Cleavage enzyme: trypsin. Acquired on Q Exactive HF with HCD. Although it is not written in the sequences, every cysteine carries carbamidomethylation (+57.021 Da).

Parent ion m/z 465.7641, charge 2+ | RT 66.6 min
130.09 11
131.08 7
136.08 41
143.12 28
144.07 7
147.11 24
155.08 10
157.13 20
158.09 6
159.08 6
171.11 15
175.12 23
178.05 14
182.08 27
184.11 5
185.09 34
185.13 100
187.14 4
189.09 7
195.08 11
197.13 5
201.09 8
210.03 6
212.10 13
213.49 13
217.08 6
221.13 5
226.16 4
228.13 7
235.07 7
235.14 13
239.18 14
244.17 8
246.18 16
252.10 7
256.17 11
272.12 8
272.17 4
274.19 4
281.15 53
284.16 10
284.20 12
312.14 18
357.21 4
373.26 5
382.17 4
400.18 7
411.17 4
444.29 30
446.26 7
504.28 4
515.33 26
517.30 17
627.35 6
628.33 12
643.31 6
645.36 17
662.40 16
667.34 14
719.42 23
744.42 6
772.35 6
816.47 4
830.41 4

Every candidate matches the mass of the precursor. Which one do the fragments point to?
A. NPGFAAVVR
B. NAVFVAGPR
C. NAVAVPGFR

NPGFAAVVR, choice A. The matched b and y ions number 8 for A, 3 for B and 2 for C.

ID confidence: firm
Assigned peaks:
158.09 y1-NH3
175.12 y1
184.11 a2
195.08 b2-NH3
212.10 b2
252.10 b3-NH3
274.19 y2
373.26 y3
444.29 y4
515.33 y5
662.40 y6
719.42 y7